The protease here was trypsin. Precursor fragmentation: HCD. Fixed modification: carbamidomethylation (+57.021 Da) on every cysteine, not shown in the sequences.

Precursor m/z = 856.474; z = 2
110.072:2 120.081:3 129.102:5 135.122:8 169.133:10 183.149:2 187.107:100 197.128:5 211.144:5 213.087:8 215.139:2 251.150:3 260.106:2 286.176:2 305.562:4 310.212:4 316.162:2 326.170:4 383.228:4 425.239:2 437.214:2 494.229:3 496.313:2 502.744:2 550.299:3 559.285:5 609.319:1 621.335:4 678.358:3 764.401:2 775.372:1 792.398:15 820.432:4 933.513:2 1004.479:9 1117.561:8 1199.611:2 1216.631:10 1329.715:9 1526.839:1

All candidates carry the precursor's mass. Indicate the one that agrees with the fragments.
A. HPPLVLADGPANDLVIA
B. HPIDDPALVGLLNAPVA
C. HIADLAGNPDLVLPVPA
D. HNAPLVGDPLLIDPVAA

The peptide is HIADLAGNPDLVLPVPA (C).

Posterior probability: 0.99
What each peak is: 110.072 (Imm-H); 169.133 (int(PV-CO)); 183.149 (int(LP-CO)); 187.107 (y2); 197.128 (int(PV)); 211.144 (int(LP)); 213.087 (int(PD)); 251.150 (b2); 286.176 (y3); 310.212 (int(VLP)); 326.170 (int(PDL)); 383.228 (y4); 425.239 (int(PDLV)); 437.214 (b4); 494.229 (b10-NH3++); 496.313 (y5); 502.744 (b10++); 550.299 (b5); 559.285 (b11++); 621.335 (b6); 678.358 (b7); 764.401 (a8); 775.372 (b8-NH3); 792.398 (b8); 1004.479 (b10); 1117.561 (b11); 1199.611 (b12-NH3); 1216.631 (b12); 1329.715 (b13)